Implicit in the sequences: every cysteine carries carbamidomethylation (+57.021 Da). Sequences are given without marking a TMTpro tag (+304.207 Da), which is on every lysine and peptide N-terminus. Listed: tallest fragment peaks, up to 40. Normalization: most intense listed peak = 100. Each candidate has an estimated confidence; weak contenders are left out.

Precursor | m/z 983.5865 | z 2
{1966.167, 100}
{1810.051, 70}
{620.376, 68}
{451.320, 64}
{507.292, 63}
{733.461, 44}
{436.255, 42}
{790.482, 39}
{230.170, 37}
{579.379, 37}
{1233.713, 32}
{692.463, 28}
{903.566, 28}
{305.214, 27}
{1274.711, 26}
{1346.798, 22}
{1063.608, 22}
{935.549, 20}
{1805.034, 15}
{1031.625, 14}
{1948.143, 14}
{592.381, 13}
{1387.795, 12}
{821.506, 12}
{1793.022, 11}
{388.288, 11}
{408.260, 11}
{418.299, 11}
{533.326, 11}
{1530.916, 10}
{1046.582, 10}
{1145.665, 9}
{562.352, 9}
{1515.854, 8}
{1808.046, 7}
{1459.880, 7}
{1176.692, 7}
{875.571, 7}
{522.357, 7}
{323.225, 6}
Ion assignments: 1966.167 is precursor+ | 620.376 is b3+ | 451.320 is y1+ | 507.292 is b2+ | 733.461 is b4+ | 436.255 is b1+ | 790.482 is b5+ | 579.379 is y2+ | 1233.713 is y8+ | 692.463 is y3+ | 903.566 is b6+ | 305.214 is cleaved tag | 1274.711 is b9+ | 1346.798 is y9+ | 1063.608 is y6+ | 935.549 is y5+ | 1031.625 is b7+ | 592.381 is a3+ | 1387.795 is b10+ | 821.506 is y4+ | 408.260 is a1+ | 1530.916 is y11+ | 1046.582 is y6-NH3+ | 1145.665 is b8+ | 562.352 is y2-NH3+ | 1515.854 is b11+ | 1459.880 is y10+ | 1176.692 is y7+ | 875.571 is a6+
Possible peptides: {"MAILGIQNEIQK": 0.99}
Calculated monoisotopic mass: 1965.1578 Da
Precursor mass error: +0.3 ppm
Intensity explained: 80%
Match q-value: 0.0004
From protein: Alpha-actinin-3 (LOC103058086, A0A9F2WJ77)
Species: Python bivittatus
Measured neutral mass: 1965.158 Da

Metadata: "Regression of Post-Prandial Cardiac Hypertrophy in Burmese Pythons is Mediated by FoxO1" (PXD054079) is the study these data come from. The sample was sourced from Python bivittatus. Cleaved with trypsin. Acquisition was done on Q Exactive HF-X. Peaks come from MaxQuant's processed lists, in which most multiply charged fragments are given as 1+.